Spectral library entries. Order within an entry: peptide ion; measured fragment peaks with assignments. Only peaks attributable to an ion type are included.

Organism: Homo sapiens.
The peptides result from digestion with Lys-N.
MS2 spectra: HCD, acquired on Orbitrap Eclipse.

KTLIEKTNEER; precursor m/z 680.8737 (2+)
#1 175.120 [1579] <y1>
#2 230.150 [960] <b2>
#3 304.161 [1990] <y2>
#4 343.234 [1087] <b3>
#5 428.322 [907] <a4>
#6 456.315 [1472] <b4>
#7 509.759 [1012] <y8^2>
#8 547.241 [813] <y4>
#9 566.306 [3721] <y9^2>
#10 608.318 [807] <y10-NH3^2>
#11 616.826 [2253] <y10^2>
#12 648.293 [2688] <y5>
#13 671.879 [1933] <prec-H2O^2>
#14 672.363 [2573] <prec-NH3^2>
#15 776.385 [4803] <y6>
#16 905.429 [9999] <y7>
#17 1018.513 [5379] <y8>
#18 1057.587 [1106] <b9>
#19 1131.611 [4046] <y9>
#20 1232.655 [3584] <y10>
Reliability: 0.99